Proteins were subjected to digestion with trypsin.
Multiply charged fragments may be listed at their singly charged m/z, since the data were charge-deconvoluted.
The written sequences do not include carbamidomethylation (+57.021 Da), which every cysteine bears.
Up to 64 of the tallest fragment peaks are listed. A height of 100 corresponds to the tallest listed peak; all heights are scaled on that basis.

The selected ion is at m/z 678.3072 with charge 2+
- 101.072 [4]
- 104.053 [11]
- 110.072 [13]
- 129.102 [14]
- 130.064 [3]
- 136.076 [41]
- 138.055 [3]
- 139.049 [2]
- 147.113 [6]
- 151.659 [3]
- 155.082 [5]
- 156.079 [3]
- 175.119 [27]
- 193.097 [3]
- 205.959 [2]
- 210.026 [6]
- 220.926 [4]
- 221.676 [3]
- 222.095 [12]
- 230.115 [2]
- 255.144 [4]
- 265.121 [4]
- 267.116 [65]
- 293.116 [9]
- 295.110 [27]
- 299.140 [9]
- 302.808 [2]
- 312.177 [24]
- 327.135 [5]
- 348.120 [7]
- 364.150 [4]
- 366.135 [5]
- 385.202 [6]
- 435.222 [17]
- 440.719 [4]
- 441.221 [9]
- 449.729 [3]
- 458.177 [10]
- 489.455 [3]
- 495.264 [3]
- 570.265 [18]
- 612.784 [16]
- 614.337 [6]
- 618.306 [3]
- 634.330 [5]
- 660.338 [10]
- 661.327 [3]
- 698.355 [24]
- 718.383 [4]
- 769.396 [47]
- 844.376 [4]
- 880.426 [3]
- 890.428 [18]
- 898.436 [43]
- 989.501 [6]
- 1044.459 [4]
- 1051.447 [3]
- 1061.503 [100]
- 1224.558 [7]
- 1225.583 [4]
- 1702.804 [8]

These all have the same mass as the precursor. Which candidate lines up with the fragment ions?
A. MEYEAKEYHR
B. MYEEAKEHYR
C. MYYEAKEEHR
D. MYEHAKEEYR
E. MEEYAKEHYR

MYYEAKEEHR (C). The counts of b and y ions that match are 4 for A, 5 for B, 14 for C, 5 for D and 3 for E.

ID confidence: confident
Assignments:
  104.053 M immonium
  110.072 H immonium
  136.076 Y immonium
  175.119 y1
  267.116 a2
  295.110 b2
  299.140 int YY-CO
  312.177 y2
  327.135 int YY
  364.150 int YEA
  385.202 y6^2+
  440.719 y7-H2O^2+
  441.221 y3
  449.729 y7^2+
  458.177 b3
  570.265 y4
  612.784 y9^2+
  698.355 y5
  769.396 y6
  880.426 y7-H2O
  898.436 y7
  1044.459 y8-NH3
  1061.503 y8
  1224.558 y9